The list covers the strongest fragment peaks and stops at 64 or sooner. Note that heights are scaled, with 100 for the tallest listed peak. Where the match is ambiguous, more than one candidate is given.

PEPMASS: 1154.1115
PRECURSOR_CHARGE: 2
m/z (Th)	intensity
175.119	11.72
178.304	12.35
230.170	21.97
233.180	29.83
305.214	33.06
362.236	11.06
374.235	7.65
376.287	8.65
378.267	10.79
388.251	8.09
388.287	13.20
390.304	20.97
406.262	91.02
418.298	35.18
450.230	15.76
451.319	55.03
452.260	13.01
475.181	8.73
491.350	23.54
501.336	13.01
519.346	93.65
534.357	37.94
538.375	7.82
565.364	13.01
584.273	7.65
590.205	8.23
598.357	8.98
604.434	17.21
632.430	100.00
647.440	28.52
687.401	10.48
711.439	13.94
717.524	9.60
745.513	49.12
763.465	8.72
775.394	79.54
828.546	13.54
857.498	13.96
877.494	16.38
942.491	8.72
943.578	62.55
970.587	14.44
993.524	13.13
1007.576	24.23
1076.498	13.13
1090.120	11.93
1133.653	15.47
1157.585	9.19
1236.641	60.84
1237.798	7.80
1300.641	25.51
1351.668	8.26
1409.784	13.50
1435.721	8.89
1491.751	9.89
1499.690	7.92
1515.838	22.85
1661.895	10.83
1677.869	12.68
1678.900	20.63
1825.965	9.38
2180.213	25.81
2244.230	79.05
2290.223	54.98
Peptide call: [+304.2071]-TIILM[+15.9949]DPFDDDLM[+15.9949]K[+304.2071]
Confidence: near certain
Formula: C90[13C]14H169N17[15N]4O32S2
Bonds covered: 8 of 13
Protein's organism: Mus musculus
Neutral mass: 2306.208 Da
Residues the ladder does not order: M5-D6, P7-D11
What each peak is: 305.214: cleaved tag, 378.267: a1, 406.262: b1, 451.319: y1, 475.181: int. DPFD, 491.350: a2, 501.336: b2-H2O, 519.346: b2, 534.357: y2-CH4SO, 590.205: int. PFDDD, 598.357: y2, 604.434: a3, 632.430: b3, 647.440: y3-CH4SO, 711.439: y3, 717.524: a4, 745.513: b4, 828.546: b5-CH4SO, 877.494: y5-CH4SO, 943.578: b6-CH4SO, 1007.576: b6, 1236.641: y8-CH4SO, 1300.641: y8, 1351.668: y9-CH4SO

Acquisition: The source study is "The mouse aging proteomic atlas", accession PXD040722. The sample originates from Mus musculus. The sample: strain: C57BL/6J; genotype: wild type; mixed in run: ages 6, 15, 24 and 30 months. Protease used: trypsin. MS used: Orbitrap Fusion Lumos.